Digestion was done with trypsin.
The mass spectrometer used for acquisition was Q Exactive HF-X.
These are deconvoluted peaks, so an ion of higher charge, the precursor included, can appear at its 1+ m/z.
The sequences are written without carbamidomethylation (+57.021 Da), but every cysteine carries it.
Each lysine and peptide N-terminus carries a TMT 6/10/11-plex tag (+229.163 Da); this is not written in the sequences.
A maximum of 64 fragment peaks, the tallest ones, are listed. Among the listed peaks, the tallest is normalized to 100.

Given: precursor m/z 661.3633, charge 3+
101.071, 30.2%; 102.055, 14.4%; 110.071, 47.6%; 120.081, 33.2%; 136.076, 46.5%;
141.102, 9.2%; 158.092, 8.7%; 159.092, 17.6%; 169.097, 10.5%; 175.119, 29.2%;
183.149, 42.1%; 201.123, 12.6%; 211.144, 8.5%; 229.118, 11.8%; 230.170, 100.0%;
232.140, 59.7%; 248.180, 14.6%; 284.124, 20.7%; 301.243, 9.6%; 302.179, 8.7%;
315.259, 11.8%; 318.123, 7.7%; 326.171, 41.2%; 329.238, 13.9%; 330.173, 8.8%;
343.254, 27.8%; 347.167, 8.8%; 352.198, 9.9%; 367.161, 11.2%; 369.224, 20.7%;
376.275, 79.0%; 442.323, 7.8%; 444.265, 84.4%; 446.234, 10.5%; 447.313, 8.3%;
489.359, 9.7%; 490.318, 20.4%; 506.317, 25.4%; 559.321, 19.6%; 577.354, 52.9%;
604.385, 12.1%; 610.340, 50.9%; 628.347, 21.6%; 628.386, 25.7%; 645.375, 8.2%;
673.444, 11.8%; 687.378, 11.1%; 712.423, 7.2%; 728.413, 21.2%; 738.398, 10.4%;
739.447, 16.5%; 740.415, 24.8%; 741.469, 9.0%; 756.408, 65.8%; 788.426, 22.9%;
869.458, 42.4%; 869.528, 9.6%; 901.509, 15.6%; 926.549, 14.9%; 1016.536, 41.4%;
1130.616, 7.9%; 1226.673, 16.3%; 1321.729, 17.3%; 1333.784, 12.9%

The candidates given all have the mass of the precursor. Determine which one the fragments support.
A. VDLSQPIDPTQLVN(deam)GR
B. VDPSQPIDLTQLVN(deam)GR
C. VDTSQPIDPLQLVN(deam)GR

VDPSQPIDLTQLVN(deam)GR, choice B. In terms of matched b and y ions, the counts are 9 for A, 14 for B and 8 for C.

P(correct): 99%
Labelled peaks: 101.071 = Q immonium | 158.092 = y1-NH3 | 175.119 = y1 | 230.170 = intact tag | 232.140 = y2 | 301.243 = a1 | 326.171 = internal PID | 329.238 = b1 | 347.167 = y3 | 444.265 = b2 | 446.234 = y4 | 559.321 = y5 | 610.340 = b4-H2O | 628.347 = b4 | 687.378 = y6 | 728.413 = a5 | 738.398 = b5-H2O | 756.408 = b5 | 788.426 = y7 | 901.509 = y8 | 1016.536 = y9 | 1226.673 = y11